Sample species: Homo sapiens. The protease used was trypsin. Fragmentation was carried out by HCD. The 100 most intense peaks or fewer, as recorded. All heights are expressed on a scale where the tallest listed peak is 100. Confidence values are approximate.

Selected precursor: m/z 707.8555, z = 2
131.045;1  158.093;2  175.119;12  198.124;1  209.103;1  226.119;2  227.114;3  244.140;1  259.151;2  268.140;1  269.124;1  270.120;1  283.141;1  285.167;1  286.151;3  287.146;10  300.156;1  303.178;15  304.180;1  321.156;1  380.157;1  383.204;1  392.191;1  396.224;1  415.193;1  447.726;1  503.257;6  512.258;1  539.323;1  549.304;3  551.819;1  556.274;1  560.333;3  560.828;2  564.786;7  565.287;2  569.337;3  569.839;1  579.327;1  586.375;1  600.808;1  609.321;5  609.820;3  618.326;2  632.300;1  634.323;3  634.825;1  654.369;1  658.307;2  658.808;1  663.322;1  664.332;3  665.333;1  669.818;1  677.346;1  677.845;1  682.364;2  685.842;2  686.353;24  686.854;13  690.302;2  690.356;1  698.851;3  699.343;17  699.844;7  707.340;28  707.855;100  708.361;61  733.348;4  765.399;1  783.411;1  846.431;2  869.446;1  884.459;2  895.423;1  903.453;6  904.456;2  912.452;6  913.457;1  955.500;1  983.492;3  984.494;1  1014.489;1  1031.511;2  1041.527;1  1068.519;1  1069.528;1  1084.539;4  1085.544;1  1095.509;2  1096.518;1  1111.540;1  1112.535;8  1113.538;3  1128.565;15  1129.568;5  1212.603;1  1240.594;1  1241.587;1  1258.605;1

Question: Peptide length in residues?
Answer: Length: 12 residues.

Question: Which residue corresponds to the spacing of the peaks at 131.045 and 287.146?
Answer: The match is arginine (R): gap 156.101, residue mass 156.101.

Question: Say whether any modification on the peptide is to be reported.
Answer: Modified: yes (carbamylation on the N-terminus).

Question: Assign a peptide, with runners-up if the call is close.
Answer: [Carbamyl]-SRPQGLTEAEQR (confidence 99%)

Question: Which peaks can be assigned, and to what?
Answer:
131.045  b1
158.093  y1-NH3
175.119  y1
198.124  PQ-CO internal
226.119  PQ internal
259.151  a2
270.120  b2-NH3
283.141  PQG internal
285.167  y2-H2O
286.151  y2-NH3
287.146  b2
303.178  y2
304.180  y2+i
383.204  b7-H2O^2
396.224  PQGL internal
415.193  y3-NH3
447.726  b8-H2O^2
503.257  y4
512.258  b4
556.274  y10-NH3^2
564.786  y10^2
565.287  y10^2+i
632.300  y5
634.323  y11-NH3^2
634.825  y11-NH3^2+i
654.369  a6
682.364  b6
698.851  precursor-H2O^2
699.343  precursor-NH3^2
699.844  precursor-NH3^2+i
707.855  precursor^2
708.361  precursor^2+i
733.348  y6
765.399  b7-H2O
783.411  b7
846.431  y7
884.459  a8
895.423  b8-NH3
903.453  y8
904.456  y8+i
912.452  b8
913.457  b8+i
955.500  a9
983.492  b9
984.494  b9+i
1014.489  y9-NH3
1031.511  y9
1084.539  a10
1085.544  a10+i
1095.509  b10-NH3
1096.518  b10-NH3+i
1111.540  y10-NH3
1112.535  b10
1113.538  b10+i
1128.565  y10
1129.568  y10+i
1212.603  a11
1240.594  b11
1241.587  b11+i